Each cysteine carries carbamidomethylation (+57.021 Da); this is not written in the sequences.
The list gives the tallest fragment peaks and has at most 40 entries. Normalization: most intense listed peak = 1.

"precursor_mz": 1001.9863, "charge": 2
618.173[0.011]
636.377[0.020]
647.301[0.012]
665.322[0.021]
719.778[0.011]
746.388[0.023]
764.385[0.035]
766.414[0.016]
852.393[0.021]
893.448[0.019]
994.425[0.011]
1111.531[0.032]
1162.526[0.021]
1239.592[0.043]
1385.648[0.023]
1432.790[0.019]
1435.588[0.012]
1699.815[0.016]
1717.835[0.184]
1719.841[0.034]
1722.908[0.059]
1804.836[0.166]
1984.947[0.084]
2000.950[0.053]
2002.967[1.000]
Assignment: VVTN(+0.98)SYVQSDGSEINVYK
Probability: 85%
Precursor mass error: +2.5 ppm | Backbone bonds with an ion: 6 of 17 | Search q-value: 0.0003 | Neutral mass: 2001.958 Da
Fragment matches:
  636.38 y5
  647.30 b6-18
  665.32 b6
  764.39 b7
  852.39 y15^2
  1111.53 y10
  1239.59 y11
  1804.84 y16
  2002.97 precursor

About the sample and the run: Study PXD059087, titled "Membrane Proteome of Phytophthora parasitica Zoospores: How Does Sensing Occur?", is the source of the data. The specimen is from Phytophthora nicotianae. Conditions of this sample: material: zoospore flagella membrane fraction; time: zoospore stage; medium: V8 liquid medium, then 2% water agar for 7 days, zoospores released in water; extract: membrane-enriched (Mem-PER), SDS-PAGE gel band in-gel tryptic digest. Proteins were subjected to digestion with trypsin. MS instrument: timsTOF Pro.